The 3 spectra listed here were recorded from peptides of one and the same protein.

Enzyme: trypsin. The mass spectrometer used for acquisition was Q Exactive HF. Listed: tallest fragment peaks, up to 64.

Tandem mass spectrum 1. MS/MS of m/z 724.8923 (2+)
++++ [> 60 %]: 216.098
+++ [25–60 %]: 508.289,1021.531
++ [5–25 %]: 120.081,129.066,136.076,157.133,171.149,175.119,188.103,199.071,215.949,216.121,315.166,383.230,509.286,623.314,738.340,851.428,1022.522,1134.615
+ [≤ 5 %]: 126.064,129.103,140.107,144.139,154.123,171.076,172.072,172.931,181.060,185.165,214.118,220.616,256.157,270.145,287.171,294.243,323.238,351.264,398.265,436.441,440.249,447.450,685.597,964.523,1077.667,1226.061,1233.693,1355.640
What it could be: {"TNVLGLIDDGYLR": 0.99}
Fragment annotation: 216.10 (b2); 508.29 (y4); 1021.53 (y9); 315.17 (b3); 623.31 (y5); 1134.62 (y10); 175.12 (y1); 851.43 (y7); 738.34 (y6); 188.10 (a2); 199.07 (b2-NH3); 136.08 (Y immonium); 1233.69 (y11); 287.17 (a3); 214.12 (internal NV)

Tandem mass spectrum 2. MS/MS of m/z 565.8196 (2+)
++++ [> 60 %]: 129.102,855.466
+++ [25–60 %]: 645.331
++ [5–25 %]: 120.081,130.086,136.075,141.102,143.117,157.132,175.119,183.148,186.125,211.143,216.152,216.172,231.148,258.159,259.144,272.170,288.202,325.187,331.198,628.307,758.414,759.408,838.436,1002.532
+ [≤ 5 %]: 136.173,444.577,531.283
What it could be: {"KFPLNNELR": 0.99}
Fragment annotation: 855.47 (y7); 645.33 (y5); 183.15 (internal PL-CO); 175.12 (y1); 758.41 (y6); 120.08 (F immonium); 288.20 (y2); 1002.53 (y8); 325.19 (internal PLN); 211.14 (internal PL); 258.16 (b2-H2O); 259.14 (b2-NH3); 838.44 (y7-NH3); 628.31 (y5-NH3); 531.28 (y4)

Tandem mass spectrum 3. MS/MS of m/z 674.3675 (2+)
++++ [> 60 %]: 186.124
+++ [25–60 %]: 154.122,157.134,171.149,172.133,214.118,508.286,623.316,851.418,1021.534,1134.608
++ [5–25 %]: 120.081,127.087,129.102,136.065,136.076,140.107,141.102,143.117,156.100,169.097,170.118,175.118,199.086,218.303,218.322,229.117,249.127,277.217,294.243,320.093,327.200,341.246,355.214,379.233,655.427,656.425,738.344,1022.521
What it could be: {"NVLGLIDDGYLR": 0.99}
Fragment annotation: 186.12 (a2); 508.29 (y4); 1021.53 (y9); 214.12 (b2); 623.32 (y5); 851.42 (y7); 1134.61 (y10); 136.08 (Y immonium); 175.12 (y1); 327.20 (b3); 738.34 (y6); 229.12 (internal ID)

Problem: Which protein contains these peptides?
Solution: Conidial surface nicotinamide adenine dinucleotide glycohydrolase nadA (nadA, Q4WL81, Aspergillus fumigatus).

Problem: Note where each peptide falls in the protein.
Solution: KFPLNNELR (63-71), TNVLGLIDDGYLR (199-211), NVLGLIDDGYLR (200-211).

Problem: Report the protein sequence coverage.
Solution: covered=22; length=234 residues; coverage=9%